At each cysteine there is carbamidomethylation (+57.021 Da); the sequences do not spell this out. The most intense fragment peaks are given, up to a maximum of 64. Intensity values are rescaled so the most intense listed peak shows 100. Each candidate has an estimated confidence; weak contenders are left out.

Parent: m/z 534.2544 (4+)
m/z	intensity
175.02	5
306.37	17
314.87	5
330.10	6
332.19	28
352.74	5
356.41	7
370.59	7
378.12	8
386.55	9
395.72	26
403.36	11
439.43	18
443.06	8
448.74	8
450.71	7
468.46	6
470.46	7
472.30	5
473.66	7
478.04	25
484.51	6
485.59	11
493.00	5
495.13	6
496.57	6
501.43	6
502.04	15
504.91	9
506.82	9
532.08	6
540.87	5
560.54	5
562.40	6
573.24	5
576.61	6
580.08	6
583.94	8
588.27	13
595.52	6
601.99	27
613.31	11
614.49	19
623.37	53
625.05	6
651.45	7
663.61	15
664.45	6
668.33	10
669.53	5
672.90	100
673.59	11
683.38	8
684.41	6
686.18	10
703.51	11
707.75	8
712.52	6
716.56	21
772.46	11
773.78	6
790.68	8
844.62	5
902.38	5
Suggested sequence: KDPEDTASKGESVSDGQAGQK
P(correct): 99%
Mods: none | Calculated mass: 2132.9822 Da | Precursor mass error: +3.0 ppm | Bonds covered: 8 of 20 | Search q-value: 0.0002 | Protein match: Brain enriched myelin associated protein 1 (BCAS1, A0A3Q1LQB6) | Stretches of unproven order: K1-E4, D5-S8, K9-S12, G16-Q17, G19-K21
Interpreted peaks:
175.02	5	unknown
306.37	17	unknown
314.87	5	unknown
330.10	6	unknown
332.19	28	y3
352.74	5	unknown
356.41	7	unknown
370.59	7	unknown
378.12	8	unknown
386.55	9	unknown
395.72	26	y8++
403.36	11	y4
439.43	18	unknown
443.06	8	unknown
448.74	8	unknown
450.71	7	unknown
468.46	6	unknown
470.46	7	b4
472.30	5	unknown
473.66	7	unknown
478.04	25	unknown
484.51	6	unknown
485.59	11	unknown
493.00	5	unknown
495.13	6	unknown
496.57	6	unknown
501.43	6	unknown
502.04	15	unknown
504.91	9	unknown
506.82	9	unknown
532.08	6	unknown
540.87	5	unknown
560.54	5	unknown
562.40	6	unknown
573.24	5	unknown
576.61	6	unknown
580.08	6	unknown
583.94	8	unknown
588.27	13	y6
595.52	6	unknown
601.99	27	b18+++
613.31	11	unknown
614.49	19	b12-H2O++
623.37	53	b12++
625.05	6	unknown
651.45	7	unknown
663.61	15	unknown
664.45	6	unknown
668.33	10	b6-H2O
669.53	5	unknown
672.90	100	b13++
673.59	11	unknown
683.38	8	unknown
684.41	6	unknown
686.18	10	unknown
703.51	11	y7
707.75	8	unknown
712.52	6	unknown
716.56	21	b14++
772.46	11	y8-H2O
773.78	6	unknown
790.68	8	unknown
844.62	5	b8
902.38	5	unknown

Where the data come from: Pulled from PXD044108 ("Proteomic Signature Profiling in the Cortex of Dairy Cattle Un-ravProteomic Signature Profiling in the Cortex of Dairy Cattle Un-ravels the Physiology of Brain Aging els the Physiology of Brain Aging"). The sample under study is from Bos taurus. Proteins were proteolysed with trypsin. Instrument: LTQ Orbitrap, CID. Expect fragment mass errors of up to 0.5 m/z.